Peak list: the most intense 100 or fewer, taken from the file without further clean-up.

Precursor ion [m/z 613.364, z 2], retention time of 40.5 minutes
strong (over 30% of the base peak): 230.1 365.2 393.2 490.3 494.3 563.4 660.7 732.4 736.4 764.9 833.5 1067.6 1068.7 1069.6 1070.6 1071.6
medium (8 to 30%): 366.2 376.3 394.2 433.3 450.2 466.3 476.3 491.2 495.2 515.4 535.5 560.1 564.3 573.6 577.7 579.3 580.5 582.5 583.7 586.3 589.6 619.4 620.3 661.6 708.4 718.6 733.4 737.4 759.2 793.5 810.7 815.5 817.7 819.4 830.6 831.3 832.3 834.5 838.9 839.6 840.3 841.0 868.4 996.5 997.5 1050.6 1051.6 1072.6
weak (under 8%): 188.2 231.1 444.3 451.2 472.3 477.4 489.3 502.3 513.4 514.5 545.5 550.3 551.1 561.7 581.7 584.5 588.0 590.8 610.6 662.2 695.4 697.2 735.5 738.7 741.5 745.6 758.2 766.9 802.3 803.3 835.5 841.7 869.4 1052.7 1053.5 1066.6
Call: [+229.1629]-YTLEGGK[+229.1629] (99%)
Elemental formula: C50[13C]8H94N10[15N]2O16
Monoisotopic mass: 1224.7120 Da
Intensity explained: 40%
Protein match: Uncharacterized protein (PCAL00307_LOCUS4899, A0A7S3ZP72)
Protein positions: 138-144
Organism: Pelagomonas calceolata
Neutral mass: 1224.713 Da
Order not shown by the fragments: none
Interpreted peaks:
490.3 → y3
833.5 → y6
736.4 → b4
494.3 → b2
393.2 → b1
732.4 → y5
365.2 → a1
619.4 → y4
834.5 → y6 isotope
737.4 → b4 isotope
579.3 → a3
832.3 → b6-18
491.2 → y3 isotope
733.4 → y5 isotope
376.3 → y1
495.2 → b2 isotope
433.3 → y2
476.3 → b2-18
466.3 → a2
620.3 → y4 isotope
394.2 → b1 isotope
708.4 → a4
793.5 → b5
815.5 → y6-18
477.4 → b2-18 isotope
472.3 → y3-18

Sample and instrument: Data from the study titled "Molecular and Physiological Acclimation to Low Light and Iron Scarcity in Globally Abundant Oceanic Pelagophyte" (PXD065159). This one is from Pelagomonas calceolata. The study examines how the marine pelagophyte Pelagomonas calceolata acclimates to combined iron and light limitation. Cultures grown at high or low light and iron replete, deplete, or iron-resupplied were sampled at day and night for TMT-labelled proteomics, pooled into five TMT 10-plex sets with internal reference channels and fractionated by high-pH chromatography. Recorded for this sample: strain: CCMP1756; material: cells; medium: Aquil synthetic seawater; mixed conditions: iron replete, deplete and resupply at high and low light, day and night, plus pooled reference; fraction: 9. The proteins were cleaved with trypsin. For these measurements the instrument was LTQ Orbitrap Velos and fragmentation was done by CID. MS2 resolution: low (0.5 m/z tolerance).